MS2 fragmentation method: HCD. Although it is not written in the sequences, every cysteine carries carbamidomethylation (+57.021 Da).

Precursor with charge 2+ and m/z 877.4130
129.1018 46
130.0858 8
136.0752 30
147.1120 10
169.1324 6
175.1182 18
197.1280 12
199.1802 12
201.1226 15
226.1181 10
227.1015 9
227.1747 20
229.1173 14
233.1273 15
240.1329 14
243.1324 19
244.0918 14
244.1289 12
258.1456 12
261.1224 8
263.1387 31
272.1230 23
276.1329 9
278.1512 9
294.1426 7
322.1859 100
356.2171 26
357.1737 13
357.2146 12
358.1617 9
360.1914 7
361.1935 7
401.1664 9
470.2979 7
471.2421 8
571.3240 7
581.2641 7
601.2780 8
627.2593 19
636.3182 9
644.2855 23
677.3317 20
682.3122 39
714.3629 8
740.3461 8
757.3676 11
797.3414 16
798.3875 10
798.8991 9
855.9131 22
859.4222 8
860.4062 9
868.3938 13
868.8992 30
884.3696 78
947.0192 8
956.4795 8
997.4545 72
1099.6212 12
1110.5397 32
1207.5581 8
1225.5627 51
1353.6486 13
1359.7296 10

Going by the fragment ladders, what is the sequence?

The precursor, m/z 877.4130 with charge state 2+, has neutral mass 1752.811 Da.

We read the y series from the C-terminus, starting from water plus a proton (19.018):
y1 175.1182: +156.1004 = R
y2 322.1859: +147.0677 = F
y? 581.2641: +259.0782 = a gap of unknown composition
y? 682.3122: +101.0481 = T
y? 797.3414: +115.0292 = D
y? 884.3696: +87.0282 = S
y? 997.4545: +113.0849 = L/I
y? 1110.5397: +113.0852 = L/I
y? 1225.5627: +115.0230 = D
y? 1353.6486: +128.0859 = K
From the last y ion to the intact peptide (MH+): 400.17 = a gap of unknown composition

Here is the b series, read from the N-terminus and starting from a proton (1.007):
b2 272.1230: +271.1157 = tentatively D + R, order unknown
b3 401.1664: +129.0434 = E
b5 644.2855: +243.1191 = tentatively D + K, or G + W, or R + S, order unknown
b6 757.3676: +113.0821 = L/I

From these steps alone: [271.1157 Da]EKDLLSDT[259.0782 Da]FR. Any L could be I.

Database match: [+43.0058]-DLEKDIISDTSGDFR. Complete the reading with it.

[+43.0058]-DL accounts for the 271.1157 gap (calc. 271.117).
SGD accounts for the 259.0782 gap (calc. 259.080).
The peptide's calculated mass is 1752.817 Da.

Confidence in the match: confident
Matched peaks: 175.1182 is y1, 199.1802 is internal-II-CO, 201.1226 is internal-IS, 227.1747 is internal-II, 229.1173 is internal-DI, 240.1329 is internal-EK-H2O, 243.1324 is internal-LE, 244.1289 is a2, 258.1456 is internal-EK, 272.1230 is b2, 322.1859 is y2, 357.2146 is internal-KDI, 401.1664 is b3, 470.2979 is internal-KDII, 581.2641 is y5, 627.2593 is b5-NH3, 644.2855 is b5, 677.3317 is y12++, 682.3122 is y6, 740.3461 is b6-NH3, 757.3676 is b6, 797.3414 is y7, 868.8992 is p-NH3++, 884.3696 is y8, 997.4545 is y9, 1110.5397 is y10, 1207.5581 is y11-H2O, 1225.5627 is y11, 1353.6486 is y12